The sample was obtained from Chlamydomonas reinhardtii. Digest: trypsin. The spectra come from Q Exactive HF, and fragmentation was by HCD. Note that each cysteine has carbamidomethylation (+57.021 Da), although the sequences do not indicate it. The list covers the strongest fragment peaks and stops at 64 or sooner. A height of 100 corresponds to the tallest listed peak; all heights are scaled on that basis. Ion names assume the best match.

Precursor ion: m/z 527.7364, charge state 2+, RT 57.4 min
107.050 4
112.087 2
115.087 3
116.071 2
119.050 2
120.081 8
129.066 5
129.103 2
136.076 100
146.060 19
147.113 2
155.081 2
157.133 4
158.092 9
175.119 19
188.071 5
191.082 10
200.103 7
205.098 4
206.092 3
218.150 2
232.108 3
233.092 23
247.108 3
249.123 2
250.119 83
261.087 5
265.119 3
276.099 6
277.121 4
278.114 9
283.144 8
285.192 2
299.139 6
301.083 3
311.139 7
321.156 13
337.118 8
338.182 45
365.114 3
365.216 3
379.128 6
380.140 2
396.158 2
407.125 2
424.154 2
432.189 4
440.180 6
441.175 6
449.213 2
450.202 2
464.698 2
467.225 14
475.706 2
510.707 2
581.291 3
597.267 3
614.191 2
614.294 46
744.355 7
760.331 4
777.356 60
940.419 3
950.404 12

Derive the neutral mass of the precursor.
1053.458 Da, obtained as 2 × (m/z − 1.00728).

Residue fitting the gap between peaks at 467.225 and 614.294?
The observed gap, 147.069, agrees with the residue mass of phenylalanine (F), 147.068.

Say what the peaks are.
175.119: y1
338.182: y2
467.225: y3
614.294: y4
777.356: y5
940.419: y6
278.114: b2
441.175: b3
158.092: y1-NH3
321.156: y2-NH3
449.213: y3-H2O
450.202: y3-NH3
597.267: y4-NH3
299.139: y4-NH3 2+
760.331: y5-NH3
261.087: b2-NH3
424.154: b3-NH3
250.119: a2
249.123: internal FE-CO
277.121: internal FE
283.144: internal YF-CO
311.139: internal YF
440.180: internal YFE
112.087: imm. R-NH3
120.081: imm. F
136.076: imm. Y

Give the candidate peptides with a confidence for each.
1. NYYFEYR (confidence 99%)